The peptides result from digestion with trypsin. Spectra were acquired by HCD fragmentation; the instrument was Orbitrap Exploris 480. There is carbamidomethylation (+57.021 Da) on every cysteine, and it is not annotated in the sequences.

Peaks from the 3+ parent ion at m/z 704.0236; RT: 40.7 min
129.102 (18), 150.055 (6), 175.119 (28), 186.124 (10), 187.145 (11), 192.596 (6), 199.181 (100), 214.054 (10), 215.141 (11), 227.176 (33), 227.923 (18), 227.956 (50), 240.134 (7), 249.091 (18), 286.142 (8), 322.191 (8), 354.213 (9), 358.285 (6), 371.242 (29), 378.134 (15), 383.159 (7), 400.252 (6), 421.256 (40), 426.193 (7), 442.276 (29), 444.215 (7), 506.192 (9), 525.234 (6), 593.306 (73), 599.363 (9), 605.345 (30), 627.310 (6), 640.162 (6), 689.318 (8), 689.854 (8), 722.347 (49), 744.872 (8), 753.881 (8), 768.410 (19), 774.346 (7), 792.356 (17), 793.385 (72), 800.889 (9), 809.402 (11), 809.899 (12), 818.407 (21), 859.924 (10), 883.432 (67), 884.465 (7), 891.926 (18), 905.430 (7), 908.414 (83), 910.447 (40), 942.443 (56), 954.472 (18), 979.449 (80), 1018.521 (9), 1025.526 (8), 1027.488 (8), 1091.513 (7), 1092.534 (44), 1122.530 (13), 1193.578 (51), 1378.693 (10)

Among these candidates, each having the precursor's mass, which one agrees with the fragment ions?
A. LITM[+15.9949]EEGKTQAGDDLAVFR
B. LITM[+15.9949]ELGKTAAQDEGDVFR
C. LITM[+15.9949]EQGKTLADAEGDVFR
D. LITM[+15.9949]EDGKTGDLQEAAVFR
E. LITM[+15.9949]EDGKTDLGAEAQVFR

C fits best.

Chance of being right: 0.99
Assignments: [(175.119, "y1"), (186.124, "int. GK"), (187.145, "int. IT-CO"), (199.181, "a2"), (215.141, "int. IT"), (227.176, "b2"), (249.091, "int. TM[+15.9949]"), (322.191, "y2"), (378.134, "int. TM[+15.9949]E"), (421.256, "y3"), (506.192, "int. TM[+15.9949]EQ"), (593.306, "y5"), (689.854, "y13(2+)"), (722.347, "y6"), (744.872, "y14-H2O(2+)"), (753.881, "y14(2+)"), (793.385, "y7"), (809.402, "y15-H2O(2+)"), (809.899, "y15-NH3(2+)"), (818.407, "y15(2+)"), (859.924, "y16-CH4SO(2+)"), (891.926, "y16(2+)"), (908.414, "y8"), (910.447, "y17-CH4SO(2+)"), (942.443, "y17(2+)"), (979.449, "y9"), (1018.521, "b9"), (1092.534, "y10"), (1193.578, "y11"), (1378.693, "y13")]